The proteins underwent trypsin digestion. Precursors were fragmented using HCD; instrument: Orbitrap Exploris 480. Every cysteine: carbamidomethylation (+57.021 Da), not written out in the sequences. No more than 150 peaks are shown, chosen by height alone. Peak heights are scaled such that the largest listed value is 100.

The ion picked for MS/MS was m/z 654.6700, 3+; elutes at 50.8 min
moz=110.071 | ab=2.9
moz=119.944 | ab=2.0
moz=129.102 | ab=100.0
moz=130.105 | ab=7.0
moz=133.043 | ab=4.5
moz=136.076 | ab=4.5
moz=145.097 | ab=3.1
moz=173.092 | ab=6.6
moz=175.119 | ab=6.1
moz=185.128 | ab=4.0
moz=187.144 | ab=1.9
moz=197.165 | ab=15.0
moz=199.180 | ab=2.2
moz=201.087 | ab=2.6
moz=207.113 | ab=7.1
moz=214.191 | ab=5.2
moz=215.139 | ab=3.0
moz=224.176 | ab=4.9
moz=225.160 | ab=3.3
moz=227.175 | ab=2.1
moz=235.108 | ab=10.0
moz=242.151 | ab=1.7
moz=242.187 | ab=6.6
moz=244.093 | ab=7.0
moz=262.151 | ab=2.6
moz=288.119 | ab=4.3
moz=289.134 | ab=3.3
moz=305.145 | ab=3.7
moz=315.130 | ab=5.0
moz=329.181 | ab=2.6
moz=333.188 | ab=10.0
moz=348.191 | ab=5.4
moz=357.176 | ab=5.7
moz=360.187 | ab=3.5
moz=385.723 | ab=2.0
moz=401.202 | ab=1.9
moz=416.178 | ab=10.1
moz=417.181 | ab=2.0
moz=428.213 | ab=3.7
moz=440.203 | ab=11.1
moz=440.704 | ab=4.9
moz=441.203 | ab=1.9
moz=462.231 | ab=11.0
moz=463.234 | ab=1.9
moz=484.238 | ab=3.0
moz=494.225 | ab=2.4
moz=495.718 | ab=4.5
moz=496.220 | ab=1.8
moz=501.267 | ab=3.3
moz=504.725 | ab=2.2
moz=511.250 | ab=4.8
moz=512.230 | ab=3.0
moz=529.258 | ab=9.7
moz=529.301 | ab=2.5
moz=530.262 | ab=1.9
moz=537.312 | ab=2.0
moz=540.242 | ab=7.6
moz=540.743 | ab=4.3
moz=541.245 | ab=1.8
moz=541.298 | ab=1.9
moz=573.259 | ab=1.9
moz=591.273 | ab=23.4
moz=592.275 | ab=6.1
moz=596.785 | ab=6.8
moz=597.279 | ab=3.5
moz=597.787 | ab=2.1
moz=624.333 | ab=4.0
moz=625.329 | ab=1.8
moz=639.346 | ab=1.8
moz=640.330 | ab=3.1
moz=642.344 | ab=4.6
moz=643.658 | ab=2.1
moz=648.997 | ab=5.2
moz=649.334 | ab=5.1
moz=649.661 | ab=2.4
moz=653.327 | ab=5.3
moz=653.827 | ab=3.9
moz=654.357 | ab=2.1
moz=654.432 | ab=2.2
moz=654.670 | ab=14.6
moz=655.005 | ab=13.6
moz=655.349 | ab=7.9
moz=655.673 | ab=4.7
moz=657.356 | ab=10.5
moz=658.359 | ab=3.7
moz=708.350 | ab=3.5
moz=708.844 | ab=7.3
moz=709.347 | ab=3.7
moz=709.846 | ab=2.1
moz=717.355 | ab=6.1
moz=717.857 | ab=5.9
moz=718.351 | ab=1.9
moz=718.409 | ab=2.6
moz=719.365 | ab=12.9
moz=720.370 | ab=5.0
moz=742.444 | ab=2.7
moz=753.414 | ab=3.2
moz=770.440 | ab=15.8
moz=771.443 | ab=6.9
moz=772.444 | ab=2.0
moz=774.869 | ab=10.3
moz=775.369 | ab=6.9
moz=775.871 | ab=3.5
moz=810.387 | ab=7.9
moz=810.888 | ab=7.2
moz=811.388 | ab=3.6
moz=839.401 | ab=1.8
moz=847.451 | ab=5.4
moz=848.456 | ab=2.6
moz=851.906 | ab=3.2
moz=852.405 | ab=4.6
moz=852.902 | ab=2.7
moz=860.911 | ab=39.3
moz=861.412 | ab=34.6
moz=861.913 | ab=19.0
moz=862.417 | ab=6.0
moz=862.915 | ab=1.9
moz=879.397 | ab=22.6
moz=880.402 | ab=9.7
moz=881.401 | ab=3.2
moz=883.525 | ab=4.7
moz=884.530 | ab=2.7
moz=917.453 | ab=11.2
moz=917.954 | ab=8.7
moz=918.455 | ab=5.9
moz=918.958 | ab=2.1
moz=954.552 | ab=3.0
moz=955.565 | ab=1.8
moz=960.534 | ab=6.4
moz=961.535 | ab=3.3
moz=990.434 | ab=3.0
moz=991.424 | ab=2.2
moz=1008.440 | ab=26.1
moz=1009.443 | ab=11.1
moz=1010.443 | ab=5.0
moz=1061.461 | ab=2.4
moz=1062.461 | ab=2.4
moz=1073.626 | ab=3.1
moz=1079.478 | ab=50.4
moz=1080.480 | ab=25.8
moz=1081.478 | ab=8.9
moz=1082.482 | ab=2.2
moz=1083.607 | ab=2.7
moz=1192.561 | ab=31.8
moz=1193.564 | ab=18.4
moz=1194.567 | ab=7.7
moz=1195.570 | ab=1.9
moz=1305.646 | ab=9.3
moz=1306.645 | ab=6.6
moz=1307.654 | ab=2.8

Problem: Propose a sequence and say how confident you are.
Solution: KITADQLLAECKEEASR [99%]

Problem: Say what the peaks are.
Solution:
m/z 175.119: y1
m/z 262.151: y2
m/z 333.188: y3
m/z 462.231: y4
m/z 591.273: y5
m/z 719.365: y6
m/z 360.187: y6++
m/z 879.397: y7
m/z 440.203: y7++
m/z 1008.440: y8
m/z 504.725: y8++
m/z 1079.478: y9
m/z 540.242: y9++
m/z 1192.561: y10
m/z 596.785: y10++
m/z 1305.646: y11
m/z 717.355: y12++
m/z 774.869: y13++
m/z 810.387: y14++
m/z 860.911: y15++
m/z 917.453: y16++
m/z 242.187: b2
m/z 529.301: b5
m/z 657.356: b6
m/z 329.181: b6++
m/z 770.440: b7
m/z 385.723: b7++
m/z 883.525: b8
m/z 954.552: b9
m/z 1083.607: b10
m/z 573.259: y5-H2O
m/z 990.434: y8-H2O
m/z 495.718: y8-H2O++
m/z 1061.461: y9-H2O
m/z 708.350: y12-H2O++
m/z 708.844: y12-NH3++
m/z 851.906: y15-H2O++
m/z 852.405: y15-NH3++
m/z 224.176: b2-H2O
m/z 225.160: b2-NH3
m/z 639.346: b6-H2O
m/z 640.330: b6-NH3
m/z 753.414: b7-NH3
m/z 214.191: a2
m/z 742.444: a7
m/z 648.997: precursor-NH3+++
m/z 654.670: precursor+++
m/z 145.097: internal TA-CO
m/z 173.092: internal TA
m/z 185.128: internal LA
m/z 187.144: internal IT-CO
m/z 199.180: internal LL-CO
m/z 201.087: internal AE
m/z 215.139: internal IT
m/z 227.175: internal LL
m/z 242.151: internal QL
m/z 244.093: internal DQ
m/z 288.119: internal TAD
m/z 289.134: internal CK
m/z 315.130: internal ADQ
m/z 357.176: internal DQL
m/z 401.202: internal ITAD
m/z 416.178: internal TADQ
m/z 428.213: internal ADQL
m/z 133.043: imm C(cam)
m/z 417.181: internal TADQ 13C
m/z 440.704: y7++ 13C
m/z 441.203: y7++ 13C2
m/z 463.234: y4 13C
m/z 496.220: y8-H2O++ 13C
m/z 540.743: y9++ 13C
m/z 541.245: y9++ 13C2
m/z 592.275: y5 13C
m/z 649.334: precursor-NH3+++ 13C
m/z 655.005: precursor+++ 13C
m/z 658.359: b6 13C
m/z 709.347: y12-NH3++ 13C
m/z 709.846: y12-NH3++ 13C2
m/z 717.857: y12++ 13C
m/z 720.370: y6 13C
m/z 771.443: b7 13C
m/z 772.444: b7 13C2
m/z 775.369: y13++ 13C
m/z 775.871: y13++ 13C2
m/z 810.888: y14++ 13C
m/z 811.388: y14++ 13C2
m/z 852.902: y15-NH3++ 13C
m/z 861.412: y15++ 13C
m/z 861.913: y15++ 13C2
m/z 862.417: y15++ 13C3
m/z 880.402: y7 13C
m/z 881.401: y7 13C2
m/z 884.530: b8 13C
m/z 917.954: y16++ 13C
m/z 918.455: y16++ 13C2
m/z 918.958: y16++ 13C3
m/z 1009.443: y8 13C
m/z 1010.443: y8 13C2
m/z 1062.461: y9-H2O 13C
m/z 1080.480: y9 13C
m/z 1081.478: y9 13C2
m/z 1082.482: y9 13C3
m/z 1193.564: y10 13C
m/z 1194.567: y10 13C2
m/z 1195.570: y10 13C3
m/z 1306.645: y11 13C
m/z 1307.654: y11 13C2